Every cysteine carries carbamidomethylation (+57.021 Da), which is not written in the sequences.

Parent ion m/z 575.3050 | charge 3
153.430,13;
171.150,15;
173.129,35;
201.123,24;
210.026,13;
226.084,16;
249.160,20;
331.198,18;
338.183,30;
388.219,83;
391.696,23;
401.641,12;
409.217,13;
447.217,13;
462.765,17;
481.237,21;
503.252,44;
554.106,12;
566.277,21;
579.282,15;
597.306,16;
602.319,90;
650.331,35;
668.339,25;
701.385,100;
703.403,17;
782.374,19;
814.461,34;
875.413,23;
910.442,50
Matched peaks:
y3 +PSK: 331.198
y4 +G: 388.219
y5 +D: 503.252
y6 +V: 602.319
y7 +V: 701.385
y8 +L: 814.461
b2 +TV: 201.123
b3 +H: 338.183
b4 +A: 409.217
b6 +ST: 597.306
b7 +A: 668.339
b8 +N: 782.374
b8²⁺: 391.696
b9 +Q: 910.442
y9-H2O²⁺: 462.765
b6-H2O: 579.282
b7-H2O: 650.331
b9-NH3²⁺: 447.217
a2: 173.129
Best match: TVHASTANQLVVDGPSK (high)
Modified residues: none; Intensity explained: 79%; Cleavages seen: 12 of 16; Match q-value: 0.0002; Neutral mass: 1722.893 Da; Termini: one end was not made by the enzyme; Residues the ladder does not order: T1-V2, S5-T6, P15-K17

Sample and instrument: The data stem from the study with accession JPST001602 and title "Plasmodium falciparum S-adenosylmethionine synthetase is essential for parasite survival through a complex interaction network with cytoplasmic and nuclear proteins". Sample details: organism: Plasmodium falciparum; strain: NF54; extract: streptavidin pull-down of biotinylated proteins; method: nanoLC-MS/MS Orbitrap Exploris 480 DDA positive mode. Protein cleavage by trypsin. MS/MS fragmentation: HCD.